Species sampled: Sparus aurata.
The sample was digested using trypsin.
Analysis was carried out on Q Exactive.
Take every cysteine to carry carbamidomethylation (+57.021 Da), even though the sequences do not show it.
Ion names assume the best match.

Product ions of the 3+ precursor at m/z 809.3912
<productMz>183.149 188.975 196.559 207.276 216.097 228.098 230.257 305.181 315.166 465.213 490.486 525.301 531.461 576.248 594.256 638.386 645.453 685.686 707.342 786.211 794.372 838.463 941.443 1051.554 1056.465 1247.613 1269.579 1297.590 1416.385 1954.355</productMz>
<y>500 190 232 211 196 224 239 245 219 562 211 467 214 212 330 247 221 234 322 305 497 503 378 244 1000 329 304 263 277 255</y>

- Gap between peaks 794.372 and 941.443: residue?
  Difference 147.071, in line with phenylalanine (F) (residue mass 147.068).

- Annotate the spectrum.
  y3 (305.181) | y4 (465.213) | y5 (594.256) | y6 (707.342) | y7 (794.372) | y8 (941.443) | y9 (1056.465) | y12 (1269.579) | b5 (525.301) | b6 (638.386) | b8 (838.463) | y5-H2O (576.248) | a2 (183.149) | internal SQ (216.097) | internal SQV (315.166)

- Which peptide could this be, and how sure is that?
  PISQVLAEMTSGGVDFSLECTGK (confident)

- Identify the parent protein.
  Alcohol dehydrogenase 1-like (LOC115566408, A0A671WYC0), residues 282 to 304.